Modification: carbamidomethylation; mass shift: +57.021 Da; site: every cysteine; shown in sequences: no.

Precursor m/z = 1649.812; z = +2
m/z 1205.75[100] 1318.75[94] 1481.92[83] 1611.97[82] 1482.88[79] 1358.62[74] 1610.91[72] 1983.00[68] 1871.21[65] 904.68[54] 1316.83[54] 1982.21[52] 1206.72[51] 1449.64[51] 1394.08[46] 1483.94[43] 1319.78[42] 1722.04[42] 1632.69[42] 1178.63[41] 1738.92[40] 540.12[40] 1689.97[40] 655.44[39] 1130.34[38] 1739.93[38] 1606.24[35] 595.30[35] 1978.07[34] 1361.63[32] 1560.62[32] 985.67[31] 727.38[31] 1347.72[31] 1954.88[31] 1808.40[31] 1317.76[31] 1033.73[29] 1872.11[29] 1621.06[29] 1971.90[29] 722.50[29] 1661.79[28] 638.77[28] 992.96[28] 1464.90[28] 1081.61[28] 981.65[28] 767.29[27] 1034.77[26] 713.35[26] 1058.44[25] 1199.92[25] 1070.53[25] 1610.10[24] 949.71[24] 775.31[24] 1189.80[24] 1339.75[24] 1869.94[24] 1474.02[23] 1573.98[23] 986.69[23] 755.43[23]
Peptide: ASLIEAVAETSDELMEKYLGDEEISVSELK
Estimated confidence: high
Calculated monoisotopic mass: 3297.6062 Da
Explained intensity: 38%
Backbone bonds with an ion: 11 of 29
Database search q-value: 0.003
Protein match: Elongation factor G (fusA, A6QEJ9)
Protein positions: 212-241
Protein's organism: Staphylococcus aureus
Measured neutral mass: 3297.609 Da
Peak labels:
m/z 755.43: b8
m/z 904.68: y8
m/z 985.67: b10
m/z 986.69: b10 isotope
m/z 1033.73: y9
m/z 1205.75: y11
m/z 1206.72: y11 isotope
m/z 1316.83: b13
m/z 1317.76: b13 isotope
m/z 1318.75: y12
m/z 1319.78: y12 isotope
m/z 1464.90: y13-NH3
m/z 1481.92: y13
m/z 1482.88: y13 isotope
m/z 1610.10: y14
m/z 1689.97: b16
m/z 1738.92: y15
m/z 1739.93: y15 isotope
m/z 1869.94: y16
m/z 1983.00: y17

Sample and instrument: The analysed material came from Staphylococcus aureus subsp. aureus str. Newman. The study examines how a T-box riboswitch and RNase III/RNase J-mediated RNA decay control the methionine biosynthesis operon metICFE-mdh in Staphylococcus aureus. For proteomics, bacteria grown in chemically defined medium without methionine were given methionine and sampled over time, both for label-free protein quantification and for protein half-life determination by a SILAC-style heavy/light arginine and lysine medium switch. The sample: strain: Newman; material: cells; medium: chemically defined medium without methionine; treatment: methionine addition after methionine deprivation; dose: 10 mM methionine. Enzyme used for proteolysis: trypsin. Fragment m/z values are accurate only to about 0.5.